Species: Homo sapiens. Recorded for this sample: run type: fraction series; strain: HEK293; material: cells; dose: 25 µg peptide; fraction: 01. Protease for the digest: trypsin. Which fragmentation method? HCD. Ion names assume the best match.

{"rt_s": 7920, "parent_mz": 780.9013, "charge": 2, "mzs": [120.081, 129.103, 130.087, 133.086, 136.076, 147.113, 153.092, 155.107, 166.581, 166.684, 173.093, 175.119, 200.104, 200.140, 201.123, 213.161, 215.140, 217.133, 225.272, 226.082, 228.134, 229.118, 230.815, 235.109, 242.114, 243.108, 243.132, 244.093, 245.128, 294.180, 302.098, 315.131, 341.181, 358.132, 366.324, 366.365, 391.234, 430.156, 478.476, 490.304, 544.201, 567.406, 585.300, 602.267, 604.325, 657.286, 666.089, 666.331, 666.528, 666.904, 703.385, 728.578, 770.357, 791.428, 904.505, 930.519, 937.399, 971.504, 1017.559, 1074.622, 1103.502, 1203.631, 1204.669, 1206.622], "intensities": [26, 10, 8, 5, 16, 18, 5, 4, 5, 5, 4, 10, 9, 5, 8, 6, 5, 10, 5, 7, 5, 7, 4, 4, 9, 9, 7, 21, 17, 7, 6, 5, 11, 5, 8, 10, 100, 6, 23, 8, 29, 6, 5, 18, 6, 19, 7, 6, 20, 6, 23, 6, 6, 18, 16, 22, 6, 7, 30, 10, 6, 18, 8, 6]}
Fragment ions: {"147.11": "y1", "294.18": "y2", "391.23": "y3", "490.30": "y4", "791.43": "y7", "904.51": "y8", "1074.62": "y10", "243.11": "b2", "358.13": "b3", "544.20": "b5", "657.29": "b6", "770.36": "b7", "129.10": "y1-H2O", "130.09": "y1-NH3", "226.08": "b2-NH3", "302.10": "int(DEG)", "430.16": "int(QDEG)", "120.08": "F immonium"}
Hits:
1) (carb)-AQDEGLLSDVVPFK (secure)
Mods: carbamylation on the N-terminus; Explained intensity: 41%; Cleavages seen: 10 of 13; Species: Homo sapiens; Neutral mass: 1559.788 Da